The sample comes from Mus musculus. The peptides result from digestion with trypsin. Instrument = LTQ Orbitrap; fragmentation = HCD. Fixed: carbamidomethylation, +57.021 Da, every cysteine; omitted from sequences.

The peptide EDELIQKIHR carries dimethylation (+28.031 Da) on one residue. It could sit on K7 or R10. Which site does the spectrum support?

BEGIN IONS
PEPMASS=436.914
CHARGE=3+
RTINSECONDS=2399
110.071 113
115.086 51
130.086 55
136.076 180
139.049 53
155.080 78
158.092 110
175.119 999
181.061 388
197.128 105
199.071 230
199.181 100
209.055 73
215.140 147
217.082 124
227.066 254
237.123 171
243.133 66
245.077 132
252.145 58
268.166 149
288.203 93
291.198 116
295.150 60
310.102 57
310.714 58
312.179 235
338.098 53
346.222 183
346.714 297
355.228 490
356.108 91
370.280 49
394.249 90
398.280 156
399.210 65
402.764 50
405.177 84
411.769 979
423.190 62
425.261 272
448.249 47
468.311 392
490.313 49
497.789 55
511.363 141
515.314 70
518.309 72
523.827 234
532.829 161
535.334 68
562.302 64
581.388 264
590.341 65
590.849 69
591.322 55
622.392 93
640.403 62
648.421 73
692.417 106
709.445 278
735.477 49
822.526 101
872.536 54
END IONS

K7 is the site: EDELIQK(+28.03)IHR. Modification at K7 explains y1 at 175.119, y2 at 312.179 and y3 at 425.261; modification at R10 does not.

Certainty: fairly confident
Interpreted peaks:
- imm(H), 110.071
- y1-17, 158.092
- y1, 175.119
- internal-EL-28, 215.140
- a2, 217.082
- b2-18, 227.066
- internal-EL, 243.133
- b2, 245.077
- y4^2+, 291.198
- y2-17, 295.150
- y2, 312.179
- y5-17^2+, 346.714
- y5^2+, 355.228
- b3-18, 356.108
- y6^2+, 411.769
- y3, 425.261
- y7^2+, 468.311
- internal-LIQK(+28.03), 511.363
- y8-18^2+, 523.827
- y8^2+, 532.829
- internal-QK(+28.03)IH, 535.334
- y4, 581.388
- y9^2+, 590.341
- y5-17, 692.417
- y5, 709.445
- y6, 822.526